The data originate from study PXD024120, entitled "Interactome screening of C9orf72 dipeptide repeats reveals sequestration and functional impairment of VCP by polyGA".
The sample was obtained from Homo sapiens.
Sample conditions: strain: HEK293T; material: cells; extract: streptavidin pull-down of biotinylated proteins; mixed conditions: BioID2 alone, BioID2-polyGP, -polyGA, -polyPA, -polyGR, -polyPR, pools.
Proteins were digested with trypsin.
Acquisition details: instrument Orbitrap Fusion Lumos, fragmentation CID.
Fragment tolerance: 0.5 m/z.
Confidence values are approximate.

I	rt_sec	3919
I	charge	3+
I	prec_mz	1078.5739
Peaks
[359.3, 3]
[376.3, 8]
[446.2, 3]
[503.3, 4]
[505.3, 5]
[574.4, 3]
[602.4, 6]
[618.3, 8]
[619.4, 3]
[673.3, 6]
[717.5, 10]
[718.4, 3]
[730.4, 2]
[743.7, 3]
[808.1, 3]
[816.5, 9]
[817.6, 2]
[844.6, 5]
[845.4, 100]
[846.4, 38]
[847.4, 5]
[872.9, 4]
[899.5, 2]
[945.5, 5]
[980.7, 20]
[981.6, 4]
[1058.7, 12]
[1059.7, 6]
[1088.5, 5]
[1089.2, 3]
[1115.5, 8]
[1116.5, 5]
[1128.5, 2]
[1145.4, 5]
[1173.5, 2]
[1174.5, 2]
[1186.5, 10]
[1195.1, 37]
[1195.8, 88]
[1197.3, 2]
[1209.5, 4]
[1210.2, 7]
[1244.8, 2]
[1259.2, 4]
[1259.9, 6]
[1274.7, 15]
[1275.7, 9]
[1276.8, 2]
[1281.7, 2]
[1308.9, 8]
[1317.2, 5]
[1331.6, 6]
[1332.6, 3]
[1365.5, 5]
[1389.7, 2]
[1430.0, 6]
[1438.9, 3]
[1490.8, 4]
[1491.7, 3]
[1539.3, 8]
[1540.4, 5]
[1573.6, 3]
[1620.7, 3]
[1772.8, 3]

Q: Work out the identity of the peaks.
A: 376.3 [y1 +K(tmt)]; 505.3 [y2 +E]; 618.3 [y3 +L]; 717.5 [y4 +V]; 816.5 [y5 +V]; 945.5 [y6 +E]; 1058.7 [y7 +L]; 1274.7 [y9 +TD]; 1389.7 [y10 +D]; 1490.8 [y11 +T]; 1195.1 [y16 2+]; 446.2 [b2 +(tmt)-ES]; 503.3 [b3 +G]; 602.4 [b4 +V]; 673.3 [b5 +A]; 730.4 [b6 +G]; 845.4 [b7 +D]; 1128.5 [b9 +PW]; 808.1 [b11 2+ +K(tmt)E]; 980.7 [b14 2+ +ETD]; 1088.5 [b16 2+ +TD]; 1259.2 [b19 2+ +LEV]; 1308.9 [b20 2+ +V]; 574.4 [a4]; 1186.5 [y16-H2O 2+ or y16-NH3 2+]; 619.4 [y3 isotope]; 718.4 [y4 isotope]; 817.6 [y5 isotope]; 846.4 [b7 isotope]; 1059.7 [y7 isotope]; 1275.7 [y9 isotope]; 1491.7 [y11 isotope]

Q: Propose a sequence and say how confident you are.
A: (tmt)-ESGVAGDPWK(tmt)EETDTDLEVVLEK(tmt) [99%]

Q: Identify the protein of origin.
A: Lysine-rich nucleolar protein 1 (KNOP1, Q1ED39), residues 296 to 318.

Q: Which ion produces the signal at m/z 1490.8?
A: m/z 1490.8, ion y11, the last 11 residues (TDTDLEVVLEK), charge 1+.

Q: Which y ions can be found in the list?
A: y1, y2, y3, y4, y5, y6, y7, y9, y10, y11 and y16.

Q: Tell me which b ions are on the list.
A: b2, b3, b4, b5, b6, b7, b9, b11, b14, b16, b19 and b20.